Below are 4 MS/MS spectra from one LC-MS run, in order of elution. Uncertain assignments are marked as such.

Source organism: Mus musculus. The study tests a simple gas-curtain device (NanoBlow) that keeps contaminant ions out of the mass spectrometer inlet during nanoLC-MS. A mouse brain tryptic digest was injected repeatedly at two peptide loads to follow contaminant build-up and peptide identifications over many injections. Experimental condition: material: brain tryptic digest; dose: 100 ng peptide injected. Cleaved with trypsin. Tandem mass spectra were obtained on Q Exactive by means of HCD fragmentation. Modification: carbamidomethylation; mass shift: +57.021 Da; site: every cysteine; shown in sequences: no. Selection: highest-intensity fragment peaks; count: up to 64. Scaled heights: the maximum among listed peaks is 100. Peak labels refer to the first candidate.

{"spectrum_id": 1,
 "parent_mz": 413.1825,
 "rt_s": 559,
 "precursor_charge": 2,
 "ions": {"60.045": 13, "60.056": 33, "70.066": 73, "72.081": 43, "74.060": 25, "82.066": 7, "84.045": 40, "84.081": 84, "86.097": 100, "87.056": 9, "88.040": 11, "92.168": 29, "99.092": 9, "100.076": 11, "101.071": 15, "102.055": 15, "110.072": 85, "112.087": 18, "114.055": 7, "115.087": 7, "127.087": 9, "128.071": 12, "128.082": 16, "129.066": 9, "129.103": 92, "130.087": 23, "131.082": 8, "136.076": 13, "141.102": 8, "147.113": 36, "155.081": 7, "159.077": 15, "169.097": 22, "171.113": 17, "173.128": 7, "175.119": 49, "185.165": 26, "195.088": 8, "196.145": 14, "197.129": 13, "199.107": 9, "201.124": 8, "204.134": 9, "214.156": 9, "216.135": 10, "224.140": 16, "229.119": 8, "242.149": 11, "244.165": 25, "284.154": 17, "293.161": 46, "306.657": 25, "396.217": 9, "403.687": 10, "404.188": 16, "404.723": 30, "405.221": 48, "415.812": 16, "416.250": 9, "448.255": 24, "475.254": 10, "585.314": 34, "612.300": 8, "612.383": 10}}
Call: unidentified

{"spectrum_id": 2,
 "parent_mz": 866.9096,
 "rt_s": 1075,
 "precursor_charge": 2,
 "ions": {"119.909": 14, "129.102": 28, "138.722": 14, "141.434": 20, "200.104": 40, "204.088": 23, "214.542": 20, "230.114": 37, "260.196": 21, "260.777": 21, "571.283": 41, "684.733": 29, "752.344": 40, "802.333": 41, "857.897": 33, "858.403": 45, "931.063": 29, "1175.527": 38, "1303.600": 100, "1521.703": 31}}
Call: no peptide assigned

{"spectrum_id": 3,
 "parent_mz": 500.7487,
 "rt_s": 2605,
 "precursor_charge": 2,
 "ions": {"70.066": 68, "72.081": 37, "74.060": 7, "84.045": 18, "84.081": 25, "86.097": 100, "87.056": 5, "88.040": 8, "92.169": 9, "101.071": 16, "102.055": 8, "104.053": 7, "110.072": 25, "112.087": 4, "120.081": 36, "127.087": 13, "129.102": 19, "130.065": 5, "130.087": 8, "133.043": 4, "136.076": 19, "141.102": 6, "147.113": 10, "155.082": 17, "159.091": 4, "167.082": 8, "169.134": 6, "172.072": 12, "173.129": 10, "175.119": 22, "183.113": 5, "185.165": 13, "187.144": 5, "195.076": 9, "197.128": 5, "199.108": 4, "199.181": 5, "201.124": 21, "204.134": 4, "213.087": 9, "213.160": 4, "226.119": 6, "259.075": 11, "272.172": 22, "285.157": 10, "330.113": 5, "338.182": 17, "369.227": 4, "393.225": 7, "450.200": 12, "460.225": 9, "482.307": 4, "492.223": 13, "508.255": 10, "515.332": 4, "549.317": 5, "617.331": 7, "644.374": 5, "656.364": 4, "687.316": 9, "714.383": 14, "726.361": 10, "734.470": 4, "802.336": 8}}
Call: no confident match

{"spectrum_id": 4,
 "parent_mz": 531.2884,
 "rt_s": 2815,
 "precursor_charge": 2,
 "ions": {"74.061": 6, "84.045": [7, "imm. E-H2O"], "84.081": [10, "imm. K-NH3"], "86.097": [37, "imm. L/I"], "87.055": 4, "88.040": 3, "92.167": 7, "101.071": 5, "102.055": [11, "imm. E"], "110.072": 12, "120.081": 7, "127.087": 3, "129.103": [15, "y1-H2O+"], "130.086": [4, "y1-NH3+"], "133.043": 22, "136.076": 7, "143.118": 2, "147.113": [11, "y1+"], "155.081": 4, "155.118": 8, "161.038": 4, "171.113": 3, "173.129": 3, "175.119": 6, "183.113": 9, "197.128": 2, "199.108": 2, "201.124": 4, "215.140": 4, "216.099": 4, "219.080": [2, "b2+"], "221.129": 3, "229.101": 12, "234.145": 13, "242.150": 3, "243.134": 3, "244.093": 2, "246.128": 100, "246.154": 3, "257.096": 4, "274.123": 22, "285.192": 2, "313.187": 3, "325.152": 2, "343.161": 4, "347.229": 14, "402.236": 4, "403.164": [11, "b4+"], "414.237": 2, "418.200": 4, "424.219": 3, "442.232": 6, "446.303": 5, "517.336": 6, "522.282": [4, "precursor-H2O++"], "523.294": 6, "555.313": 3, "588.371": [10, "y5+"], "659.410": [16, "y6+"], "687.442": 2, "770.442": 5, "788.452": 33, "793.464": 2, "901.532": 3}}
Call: SMPSAEAIKK
Estimated confidence: low, 50%